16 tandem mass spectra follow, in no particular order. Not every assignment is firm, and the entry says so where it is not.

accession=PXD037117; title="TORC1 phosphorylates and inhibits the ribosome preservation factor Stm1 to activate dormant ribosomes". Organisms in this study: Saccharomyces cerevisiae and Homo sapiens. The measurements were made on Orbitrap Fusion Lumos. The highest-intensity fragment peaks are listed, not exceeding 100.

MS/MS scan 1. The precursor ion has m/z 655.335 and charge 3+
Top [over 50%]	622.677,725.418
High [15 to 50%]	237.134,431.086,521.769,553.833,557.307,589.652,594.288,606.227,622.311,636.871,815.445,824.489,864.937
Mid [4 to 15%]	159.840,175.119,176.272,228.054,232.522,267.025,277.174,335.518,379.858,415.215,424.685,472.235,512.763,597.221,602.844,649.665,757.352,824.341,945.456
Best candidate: not identified

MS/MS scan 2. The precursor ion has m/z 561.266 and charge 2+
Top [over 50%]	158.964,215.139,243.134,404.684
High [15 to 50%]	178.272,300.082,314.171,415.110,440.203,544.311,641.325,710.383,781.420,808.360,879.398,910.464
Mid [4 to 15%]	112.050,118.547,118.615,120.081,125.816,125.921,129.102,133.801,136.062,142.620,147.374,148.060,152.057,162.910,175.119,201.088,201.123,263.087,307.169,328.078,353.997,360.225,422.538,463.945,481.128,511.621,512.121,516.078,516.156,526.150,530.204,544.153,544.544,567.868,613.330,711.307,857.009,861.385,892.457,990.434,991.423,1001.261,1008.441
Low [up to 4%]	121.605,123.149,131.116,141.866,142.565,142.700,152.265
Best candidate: IEAPS(ph)PSVNK
Probability: 0.98
Alternatives: none found
Explained peaks:
mz,ion
360.225,y3+
544.311,y5+
711.307,y6+
808.360,y7+
404.684,y7++
879.398,y8+
440.203,y8++
1008.441,y9+
243.134,b2+
314.171,b3+
861.385,b8+
129.102,y1-H2O+
613.330,y6-H3PO4+
307.169,y6-H3PO4++
710.383,y7-H3PO4+
781.420,y8-H3PO4+
910.464,y9-H3PO4+
990.434,y9-H2O+
991.423,y9-NH3+
215.139,a2+
201.088,int. EA

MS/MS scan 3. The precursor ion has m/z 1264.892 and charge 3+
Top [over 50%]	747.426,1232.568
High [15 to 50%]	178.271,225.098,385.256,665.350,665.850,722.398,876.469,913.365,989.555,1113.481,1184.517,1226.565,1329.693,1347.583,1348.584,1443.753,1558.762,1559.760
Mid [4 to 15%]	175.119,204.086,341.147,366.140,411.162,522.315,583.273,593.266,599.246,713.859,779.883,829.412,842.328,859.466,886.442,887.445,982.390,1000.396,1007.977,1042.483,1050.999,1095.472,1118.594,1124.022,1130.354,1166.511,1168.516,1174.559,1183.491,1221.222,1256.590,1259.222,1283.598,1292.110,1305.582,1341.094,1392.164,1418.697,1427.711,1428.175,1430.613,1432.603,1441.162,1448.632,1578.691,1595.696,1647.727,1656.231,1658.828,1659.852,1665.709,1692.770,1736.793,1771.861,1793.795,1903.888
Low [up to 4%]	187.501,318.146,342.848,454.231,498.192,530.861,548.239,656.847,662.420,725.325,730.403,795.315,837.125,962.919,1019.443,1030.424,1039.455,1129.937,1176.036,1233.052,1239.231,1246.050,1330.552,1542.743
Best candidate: HSADSTNEASLAYTFS(ph)QMNVDNPNELEPQHPLR
Probability: 0.99
Alternatives: none found
Explained peaks:
mz,ion
175.119,y1+
385.256,y3+
522.315,y4+
747.426,y6+
876.469,y7+
989.555,y8+
1118.594,y9+
1329.693,y11+
665.350,y11++
1558.762,y13+
779.883,y13++
829.412,y14++
1771.861,y15+
886.442,y15++
225.098,b2+
411.162,b4+
498.192,b5+
599.246,b6+
842.328,b8+
913.365,b9+
1000.396,b10+
1113.481,b11+
1184.517,b12+
1347.583,b13+
1448.632,b14+
1595.696,b15+
730.403,y6-NH3+
713.859,y12-NH3++
1174.559,y20-H3PO4++
982.390,b10-H2O+
1095.472,b11-H2O+
548.239,b11-H2O++
1166.511,b12-H2O+
1330.552,b13-NH3+
1430.613,b14-H2O+
1019.443,b19-H3PO4++
1259.222,precursor-NH3+++
341.147,int. PNE
454.231,int. PNEL
583.273,int. PNELE
665.850,y11++ isotope
1348.584,b13+ isotope
1559.760,y13+ isotope

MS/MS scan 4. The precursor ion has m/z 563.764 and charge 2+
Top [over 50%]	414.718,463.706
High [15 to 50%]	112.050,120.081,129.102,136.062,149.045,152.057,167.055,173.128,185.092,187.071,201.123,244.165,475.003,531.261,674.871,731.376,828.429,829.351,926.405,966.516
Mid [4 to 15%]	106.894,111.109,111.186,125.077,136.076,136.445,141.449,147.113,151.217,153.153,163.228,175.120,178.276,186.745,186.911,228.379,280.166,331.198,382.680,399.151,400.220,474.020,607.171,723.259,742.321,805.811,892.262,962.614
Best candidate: ISPSLMS(ph)PSK
Probability: 0.98
Alternatives: none found
Explained peaks:
mz,ion
147.113,y1+
331.198,y3+
742.321,y6+
829.351,y7+
926.405,y8+
463.706,y8++
201.123,b2+
129.102,y1-H2O+
400.220,y4-H3PO4+
531.261,y5-H3PO4+
731.376,y7-H3PO4+
828.429,y8-H3PO4+
414.718,y8-H3PO4++
280.166,b3-H2O+
173.128,a2+
185.092,int. SP

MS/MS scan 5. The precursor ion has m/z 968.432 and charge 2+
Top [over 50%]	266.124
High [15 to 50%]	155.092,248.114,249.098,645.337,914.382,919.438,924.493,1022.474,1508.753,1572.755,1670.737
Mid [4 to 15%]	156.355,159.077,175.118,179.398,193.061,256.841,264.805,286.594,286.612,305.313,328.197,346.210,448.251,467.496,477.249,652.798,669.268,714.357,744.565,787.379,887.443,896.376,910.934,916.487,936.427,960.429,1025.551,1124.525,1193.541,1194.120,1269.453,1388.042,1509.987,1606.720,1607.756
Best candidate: unassigned

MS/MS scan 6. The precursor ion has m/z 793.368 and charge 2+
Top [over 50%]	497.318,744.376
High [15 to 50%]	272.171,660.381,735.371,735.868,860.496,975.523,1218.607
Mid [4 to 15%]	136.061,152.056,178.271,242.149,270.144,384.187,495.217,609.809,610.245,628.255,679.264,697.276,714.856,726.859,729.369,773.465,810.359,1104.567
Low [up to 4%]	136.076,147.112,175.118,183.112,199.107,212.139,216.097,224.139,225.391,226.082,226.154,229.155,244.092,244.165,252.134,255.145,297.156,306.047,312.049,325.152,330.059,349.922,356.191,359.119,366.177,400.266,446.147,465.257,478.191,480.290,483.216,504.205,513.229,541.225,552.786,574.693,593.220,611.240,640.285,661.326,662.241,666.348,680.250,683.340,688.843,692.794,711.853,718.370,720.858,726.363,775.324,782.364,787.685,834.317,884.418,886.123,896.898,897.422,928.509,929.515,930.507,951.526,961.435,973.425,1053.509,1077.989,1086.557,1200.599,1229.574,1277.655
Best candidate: S(ph)SLNEDSLYPKPR
Probability: 0.60
Alternatives: SS(ph)LNEDSLYPKPR (confidence 0.40)
Explained peaks, taking the likeliest candidate:
mz,ion
175.118,y1+
272.171,y2+
400.266,y3+
497.318,y4+
660.381,y5+
773.465,y6+
860.496,y7+
975.523,y8+
1104.567,y9+
552.786,y9++
1218.607,y10+
609.809,y10++
666.348,y11++
255.145,y2-NH3+
480.290,y4-NH3+
1086.557,y9-H2O+
1200.599,y10-H2O+
270.144,b3-H3PO4+
384.187,b4-H3PO4+
513.229,b5-H3PO4+
628.255,b6-H3PO4+
744.376,precursor-H3PO4++
216.097,int. NE-CO
226.082,int. NE-H2O
226.154,int. PK
244.092,int. NE
359.119,int. NED
446.147,int. NEDS
136.076,imm Y

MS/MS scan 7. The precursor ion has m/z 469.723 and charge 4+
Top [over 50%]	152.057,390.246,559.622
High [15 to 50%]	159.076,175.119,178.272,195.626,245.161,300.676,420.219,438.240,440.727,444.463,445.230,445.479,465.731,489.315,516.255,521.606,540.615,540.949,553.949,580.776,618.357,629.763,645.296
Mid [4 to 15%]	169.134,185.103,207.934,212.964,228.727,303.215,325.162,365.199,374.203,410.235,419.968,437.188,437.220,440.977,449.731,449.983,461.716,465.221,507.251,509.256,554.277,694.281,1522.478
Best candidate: TGGHRPQIS(ph)DEEVSKR
Probability: 0.98
Alternatives: none found
Explained peaks:
mz,ion
175.119,y1+
303.215,y2+
390.246,y3+
195.626,y3++
489.315,y4+
245.161,y4++
618.357,y5+
374.203,y6++
444.463,y15++++
159.076,b2+
509.256,b5+
629.763,b11++
694.281,b12++
300.676,y5-H2O++
365.199,y6-H2O++
516.255,b10-H3PO4++
580.776,b11-H3PO4++
645.296,b12-H3PO4++
445.230,precursor-H3PO4++++
465.221,precursor-H2O++++
445.479,precursor-H3PO4++++ isotope

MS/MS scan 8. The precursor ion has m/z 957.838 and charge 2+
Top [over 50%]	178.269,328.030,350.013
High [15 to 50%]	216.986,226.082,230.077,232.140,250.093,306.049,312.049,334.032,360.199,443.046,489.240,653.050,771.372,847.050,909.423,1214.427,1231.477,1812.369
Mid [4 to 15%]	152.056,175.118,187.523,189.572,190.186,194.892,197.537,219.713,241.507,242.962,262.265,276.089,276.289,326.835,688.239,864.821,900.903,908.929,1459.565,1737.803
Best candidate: NDQNNDDDDNS(ph)VEQGR
Probability: 0.99
Alternatives: none found
Explained peaks:
mz,ion
175.118,y1+
232.140,y2+
360.199,y3+
489.240,y4+
1214.427,y10+
230.077,b2+
771.372,y7-H3PO4+
1231.477,y11-H3PO4+
1459.565,y13-H3PO4+

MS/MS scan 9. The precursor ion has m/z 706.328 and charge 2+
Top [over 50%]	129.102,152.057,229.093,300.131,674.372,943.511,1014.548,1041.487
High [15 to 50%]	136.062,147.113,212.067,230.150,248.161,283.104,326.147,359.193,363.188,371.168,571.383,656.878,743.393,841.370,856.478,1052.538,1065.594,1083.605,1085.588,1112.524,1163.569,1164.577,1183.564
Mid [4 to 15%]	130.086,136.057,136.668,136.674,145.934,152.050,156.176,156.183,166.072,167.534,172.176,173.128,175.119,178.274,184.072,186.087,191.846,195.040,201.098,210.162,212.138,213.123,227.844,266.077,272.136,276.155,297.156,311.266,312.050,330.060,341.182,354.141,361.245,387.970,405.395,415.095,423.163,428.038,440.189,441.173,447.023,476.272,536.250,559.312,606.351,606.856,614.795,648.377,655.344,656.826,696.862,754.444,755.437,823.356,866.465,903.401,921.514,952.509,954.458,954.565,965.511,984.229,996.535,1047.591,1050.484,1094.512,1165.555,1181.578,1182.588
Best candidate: NNAASIS(ph)PTLSEK
Probability: 0.95
Alternatives: none found
Explained peaks:
mz,ion
147.113,y1+
276.155,y2+
363.188,y3+
476.272,y4+
674.372,y6+
841.370,y7+
954.458,y8+
1041.487,y9+
1112.524,y10+
1183.564,y11+
229.093,b2+
300.131,b3+
371.168,b4+
129.102,y1-H2O+
130.086,y1-NH3+
559.312,y5-H2O+
743.393,y7-H3PO4+
823.356,y7-H2O+
856.478,y8-H3PO4+
943.511,y9-H3PO4+
1014.548,y10-H3PO4+
1094.512,y10-H2O+
1085.588,y11-H3PO4+
1165.555,y11-H2O+
212.067,b2-NH3+
283.104,b3-NH3+
354.141,b4-NH3+
440.189,b5-H2O+
441.173,b5-NH3+
201.098,a2+
272.136,a3+
186.087,int. NA

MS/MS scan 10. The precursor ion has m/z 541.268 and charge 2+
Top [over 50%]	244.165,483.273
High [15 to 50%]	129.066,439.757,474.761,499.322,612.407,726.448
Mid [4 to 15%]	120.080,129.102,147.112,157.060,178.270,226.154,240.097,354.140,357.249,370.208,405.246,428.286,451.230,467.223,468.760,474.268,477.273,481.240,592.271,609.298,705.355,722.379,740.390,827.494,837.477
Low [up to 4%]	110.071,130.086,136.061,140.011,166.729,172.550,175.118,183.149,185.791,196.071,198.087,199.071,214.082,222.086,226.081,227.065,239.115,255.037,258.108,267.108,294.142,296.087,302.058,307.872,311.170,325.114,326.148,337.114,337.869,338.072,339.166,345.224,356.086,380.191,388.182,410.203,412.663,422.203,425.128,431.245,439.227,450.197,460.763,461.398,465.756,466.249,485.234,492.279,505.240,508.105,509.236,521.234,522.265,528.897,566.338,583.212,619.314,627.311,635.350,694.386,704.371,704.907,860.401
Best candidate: SS(ph)TNLAALPK
Probability: 0.55
Alternatives: S(ph)STNLAALPK (confidence 0.45)
Explained peaks, taking the likeliest candidate:
mz,ion
147.112,y1+
244.165,y2+
357.249,y3+
428.286,y4+
499.322,y5+
612.407,y6+
726.448,y7+
827.494,y8+
255.037,b2+
356.086,b3+
583.212,b5+
129.102,y1-H2O+
130.086,y1-NH3+
226.154,y2-H2O+
405.246,y8-H2O++
157.060,b2-H3PO4+
258.108,b3-H3PO4+
338.072,b3-H2O+
485.234,b5-H3PO4+
627.311,b7-H3PO4+
740.390,b8-H3PO4+
492.279,precursor-H3PO4++
370.208,int. NLAA

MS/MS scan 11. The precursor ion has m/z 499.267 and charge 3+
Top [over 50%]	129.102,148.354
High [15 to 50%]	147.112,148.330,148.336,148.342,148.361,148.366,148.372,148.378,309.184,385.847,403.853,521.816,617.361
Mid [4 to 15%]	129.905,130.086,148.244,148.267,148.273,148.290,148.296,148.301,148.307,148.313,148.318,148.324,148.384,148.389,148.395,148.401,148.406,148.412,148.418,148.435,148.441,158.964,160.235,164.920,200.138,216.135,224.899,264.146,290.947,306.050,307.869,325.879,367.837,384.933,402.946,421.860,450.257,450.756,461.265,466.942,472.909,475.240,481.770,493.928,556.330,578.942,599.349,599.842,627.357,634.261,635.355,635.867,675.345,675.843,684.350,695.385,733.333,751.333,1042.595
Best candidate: KASS(ph)PTVKPASSKK
Probability: 0.90
Alternatives: KAS(ph)SPTVKPASSKK (confidence 0.10)
Explained peaks, taking the likeliest candidate:
mz,ion
147.112,y1+
617.361,y6+
309.184,y6++
521.816,y10++
684.350,y13++
200.138,b2+
751.333,b7+
675.345,b13++
129.102,y1-H2O+
130.086,y1-NH3+
216.135,y4-H2O++
599.349,y6-H2O+
556.330,y11-H3PO4++
599.842,y12-H3PO4++
635.355,y13-H3PO4++
634.261,b6-H2O+
733.333,b7-H2O+
635.867,y13-H3PO4++ isotope
675.843,b13++ isotope

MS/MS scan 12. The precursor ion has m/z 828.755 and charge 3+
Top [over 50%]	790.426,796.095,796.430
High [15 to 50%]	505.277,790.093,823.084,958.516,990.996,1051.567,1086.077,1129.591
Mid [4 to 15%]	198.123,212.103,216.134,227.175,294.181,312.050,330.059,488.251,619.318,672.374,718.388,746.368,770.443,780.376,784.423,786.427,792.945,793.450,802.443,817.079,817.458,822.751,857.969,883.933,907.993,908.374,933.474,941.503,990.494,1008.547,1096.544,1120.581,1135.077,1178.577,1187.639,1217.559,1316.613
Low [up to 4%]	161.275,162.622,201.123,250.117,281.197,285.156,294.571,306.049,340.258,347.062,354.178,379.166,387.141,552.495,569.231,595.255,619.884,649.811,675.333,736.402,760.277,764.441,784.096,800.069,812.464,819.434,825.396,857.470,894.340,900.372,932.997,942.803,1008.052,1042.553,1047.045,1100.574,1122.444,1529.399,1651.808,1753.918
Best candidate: KSS(ph)SVTTELQRPSSVVVNPNFK
Probability: 0.55
Alternatives: KSSS(ph)VTTELQRPSSVVVNPNFK (confidence 0.40)
Explained peaks, taking the likeliest candidate:
mz,ion
294.181,y2+
505.277,y4+
619.318,y5+
718.388,y6+
817.458,y7+
1187.639,y11+
672.374,y12++
736.402,y13++
792.945,y14++
857.470,y15++
907.993,y16++
958.516,y17++
1008.052,y18++
1051.567,y19++
1135.077,y20++
1178.577,y21++
216.134,b2+
569.231,b5+
900.372,b8+
883.933,b16++
933.474,b17++
990.494,b18++
488.251,y4-NH3+
1042.553,y19-H2O++
1086.077,y20-H3PO4++
1129.591,y21-H3PO4++
198.123,b2-H2O+
285.156,b3-H3PO4+
825.396,b15-H2O++
941.503,b18-H3PO4++
1047.045,b20-H3PO4++
1120.581,b21-H3PO4++
796.095,precursor-H3PO4+++
822.751,precursor-H2O+++
823.084,precursor-NH3+++
201.123,int. VT
212.103,int. NP
793.450,y14++ isotope
796.430,precursor-H3PO4+++ isotope
857.969,y15++ isotope
990.996,b18++ isotope
1008.547,y18++ isotope

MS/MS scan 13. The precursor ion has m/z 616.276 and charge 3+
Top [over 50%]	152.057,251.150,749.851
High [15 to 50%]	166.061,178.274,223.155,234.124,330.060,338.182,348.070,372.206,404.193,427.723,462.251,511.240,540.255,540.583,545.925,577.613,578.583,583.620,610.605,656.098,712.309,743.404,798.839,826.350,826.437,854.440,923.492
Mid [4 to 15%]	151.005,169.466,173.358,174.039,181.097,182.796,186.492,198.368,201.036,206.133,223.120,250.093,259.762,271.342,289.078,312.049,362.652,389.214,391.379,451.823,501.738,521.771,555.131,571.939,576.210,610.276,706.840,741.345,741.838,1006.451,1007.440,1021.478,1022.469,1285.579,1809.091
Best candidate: no peptide assigned

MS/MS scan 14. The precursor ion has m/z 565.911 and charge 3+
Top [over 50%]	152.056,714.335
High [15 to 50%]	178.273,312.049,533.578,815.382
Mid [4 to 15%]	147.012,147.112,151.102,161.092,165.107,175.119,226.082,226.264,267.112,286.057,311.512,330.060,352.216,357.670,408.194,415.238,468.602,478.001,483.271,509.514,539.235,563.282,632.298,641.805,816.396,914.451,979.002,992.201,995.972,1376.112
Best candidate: no peptide assigned

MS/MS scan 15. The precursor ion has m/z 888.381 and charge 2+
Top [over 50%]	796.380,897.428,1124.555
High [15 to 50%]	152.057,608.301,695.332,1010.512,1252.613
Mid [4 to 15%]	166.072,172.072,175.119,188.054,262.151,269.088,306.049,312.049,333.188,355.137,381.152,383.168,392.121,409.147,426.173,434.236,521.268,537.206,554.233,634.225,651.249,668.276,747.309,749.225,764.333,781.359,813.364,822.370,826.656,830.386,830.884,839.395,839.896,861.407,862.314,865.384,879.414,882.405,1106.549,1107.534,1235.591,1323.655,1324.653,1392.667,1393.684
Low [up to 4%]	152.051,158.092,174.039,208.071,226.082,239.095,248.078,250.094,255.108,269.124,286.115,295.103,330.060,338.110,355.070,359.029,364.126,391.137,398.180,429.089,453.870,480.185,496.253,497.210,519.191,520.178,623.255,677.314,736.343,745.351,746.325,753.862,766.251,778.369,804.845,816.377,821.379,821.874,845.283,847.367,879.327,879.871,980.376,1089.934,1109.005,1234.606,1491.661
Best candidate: GNNS(ph)AQNLTTSSSTASR
Probability: 0.99
Alternatives: none found
Explained peaks:
mz,ion
175.119,y1+
262.151,y2+
333.188,y3+
434.236,y4+
521.268,y5+
608.301,y6+
695.332,y7+
796.380,y8+
897.428,y9+
1010.512,y10+
1124.555,y11+
1252.613,y12+
1323.655,y13+
172.072,b2+
286.115,b3+
766.251,b7+
980.376,b9+
158.092,y1-NH3+
778.369,y8-H2O+
879.414,y9-H2O+
1106.549,y11-H2O+
1107.534,y11-NH3+
1234.606,y12-H2O+
1235.591,y12-NH3+
1392.667,y14-H3PO4+
753.862,y15-H3PO4++
269.088,b3-NH3+
355.137,b4-H3PO4+
426.173,b5-H3PO4+
554.233,b6-H3PO4+
668.276,b7-H3PO4+
749.225,b7-NH3+
781.359,b8-H3PO4+
862.314,b8-NH3+
882.405,b9-H3PO4+
839.395,precursor-H3PO4++
879.871,precursor-NH3++
839.896,precursor-H3PO4++ isotope
1324.653,y13+ isotope
1393.684,y14-H3PO4+ isotope

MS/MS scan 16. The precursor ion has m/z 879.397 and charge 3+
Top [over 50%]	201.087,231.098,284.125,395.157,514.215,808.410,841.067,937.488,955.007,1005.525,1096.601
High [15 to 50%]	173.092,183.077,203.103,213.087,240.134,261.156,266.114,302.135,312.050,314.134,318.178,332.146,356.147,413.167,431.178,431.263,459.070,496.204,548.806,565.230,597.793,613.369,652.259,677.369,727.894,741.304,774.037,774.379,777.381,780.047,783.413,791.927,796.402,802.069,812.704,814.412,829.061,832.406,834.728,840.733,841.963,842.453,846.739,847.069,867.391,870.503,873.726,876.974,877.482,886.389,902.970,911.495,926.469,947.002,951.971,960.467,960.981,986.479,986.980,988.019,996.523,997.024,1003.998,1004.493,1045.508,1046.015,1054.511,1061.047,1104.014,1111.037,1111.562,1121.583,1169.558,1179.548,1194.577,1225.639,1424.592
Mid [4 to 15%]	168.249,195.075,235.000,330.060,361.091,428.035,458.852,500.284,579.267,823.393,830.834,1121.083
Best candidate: EATETSS(ph)AVQTKEPEEKIS(ph)IGNK
Probability: 0.75
Alternatives: EATETS(ph)SAVQTKEPEEKIS(ph)IGNK (confidence 0.20)
Explained peaks, taking the likeliest candidate:
mz,ion
261.156,y2+
318.178,y3+
431.263,y4+
1194.577,y10+
597.793,y10++
812.704,y21+++
201.087,b2+
302.135,b3+
431.178,b4+
500.284,y5-H3PO4+
613.369,y6-H3PO4+
870.503,y8-H3PO4+
1096.601,y10-H3PO4+
548.806,y10-H3PO4++
1225.639,y11-H3PO4+
677.369,y12-H3PO4++
727.894,y13-H3PO4++
791.927,y14-H3PO4++
832.406,y14-NH3++
876.974,y16-H3PO4++
1003.998,y18-H3PO4++
1169.558,y21-H3PO4++
183.077,b2-H2O+
284.125,b3-H2O+
413.167,b4-H2O+
514.215,b5-H2O+
1424.592,b13-H2O+
173.092,a2+
846.739,precursor-H3PO4+++
873.726,precursor-NH3+++
314.134,int. TET-H2O
332.146,int. TET
356.147,int. EPE
847.069,precursor-H3PO4+++ isotope
877.482,y16-H3PO4++ isotope
1004.493,y18-H3PO4++ isotope